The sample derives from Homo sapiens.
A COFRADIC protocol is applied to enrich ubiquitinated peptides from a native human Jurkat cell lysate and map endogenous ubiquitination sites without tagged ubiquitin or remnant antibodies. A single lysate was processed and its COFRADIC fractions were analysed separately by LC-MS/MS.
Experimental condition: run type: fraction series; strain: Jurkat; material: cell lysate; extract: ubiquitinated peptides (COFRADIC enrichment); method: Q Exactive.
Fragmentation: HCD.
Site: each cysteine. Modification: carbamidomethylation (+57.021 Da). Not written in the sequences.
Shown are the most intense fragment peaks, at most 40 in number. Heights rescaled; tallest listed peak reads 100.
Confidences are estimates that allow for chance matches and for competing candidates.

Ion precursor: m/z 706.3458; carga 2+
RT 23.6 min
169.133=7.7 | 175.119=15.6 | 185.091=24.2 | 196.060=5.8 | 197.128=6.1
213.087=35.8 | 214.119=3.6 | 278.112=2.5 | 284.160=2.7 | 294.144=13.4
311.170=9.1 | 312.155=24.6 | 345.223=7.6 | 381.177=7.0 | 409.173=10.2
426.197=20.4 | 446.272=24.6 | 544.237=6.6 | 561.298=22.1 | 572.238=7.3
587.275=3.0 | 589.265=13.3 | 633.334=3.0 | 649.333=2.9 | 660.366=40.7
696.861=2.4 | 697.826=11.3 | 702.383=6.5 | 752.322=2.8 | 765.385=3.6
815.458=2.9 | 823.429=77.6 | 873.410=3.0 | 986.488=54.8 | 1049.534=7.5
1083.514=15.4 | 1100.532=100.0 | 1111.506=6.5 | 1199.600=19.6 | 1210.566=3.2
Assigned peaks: 175.119: y1+, 345.223: y3+, 446.272: y4+, 561.298: y5+, 660.366: y6+, 823.429: y7+, 986.488: y8+, 1100.532: y9+, 1199.600: y10+, 213.087: b2+, 312.155: b3+, 426.197: b4+, 589.265: b5+, 752.322: b6+, 1083.514: y9-NH3+, 294.144: b3-H2O+, 409.173: b4-NH3+, 572.238: b5-NH3+, 185.091: a2+, 284.160: a3+, 697.826: prec-NH3++, 169.133: int PV-CO, 197.128: int PV, 214.119: int VN, 278.112: int NY, 311.170: int PVN
Top hit: DPVNYYVDTAVR (99%)
PTMs: none
Calculated mass: 1410.6779 Da
Matched intensity: 90%
Backbone bonds with an ion: 9 of 11
Species: Homo sapiens
Observed mass: 1410.677 Da
Residues whose order the peaks leave open: D1-P2, A10-V11